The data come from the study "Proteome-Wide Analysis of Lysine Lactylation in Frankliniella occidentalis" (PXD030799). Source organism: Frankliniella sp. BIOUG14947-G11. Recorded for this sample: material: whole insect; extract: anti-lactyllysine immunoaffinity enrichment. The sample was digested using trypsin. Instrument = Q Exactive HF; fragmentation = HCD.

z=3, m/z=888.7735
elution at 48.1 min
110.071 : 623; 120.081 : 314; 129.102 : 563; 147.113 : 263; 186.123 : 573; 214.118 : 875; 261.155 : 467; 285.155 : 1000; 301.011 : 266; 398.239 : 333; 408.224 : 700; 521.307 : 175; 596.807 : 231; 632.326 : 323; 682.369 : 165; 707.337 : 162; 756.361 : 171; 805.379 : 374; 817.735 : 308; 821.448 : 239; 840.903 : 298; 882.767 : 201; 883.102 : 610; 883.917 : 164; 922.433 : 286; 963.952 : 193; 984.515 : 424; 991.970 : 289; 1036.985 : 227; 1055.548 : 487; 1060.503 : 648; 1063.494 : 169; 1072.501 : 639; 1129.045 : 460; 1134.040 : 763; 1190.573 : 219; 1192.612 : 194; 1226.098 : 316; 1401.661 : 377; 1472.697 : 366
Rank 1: NVAIFHK[+86.0368]DFSDAHAYNQIVFNK (0.35)
Neutral mass: 2663.299 Da
Peaks accounted for: 110.07: Imm-H, 120.08: Imm-F, 129.10: y_1-H2O, 147.11: y_1, 186.12: a_2, 214.12: b_2, 261.16: y_2, 285.16: b_3, 398.24: b_4, 408.22: y_3, 682.37: b_6, 707.34: b_12-H2O²⁺, 817.74: y_20³⁺, 882.77: precursor-H2O³⁺, 883.10: precursor-NH3³⁺, 991.97: y_16²⁺, 1060.50: y_17²⁺, 1129.05: b_19²⁺, 1134.04: y_18²⁺, 1190.57: y_19²⁺, 1226.10: y_20²⁺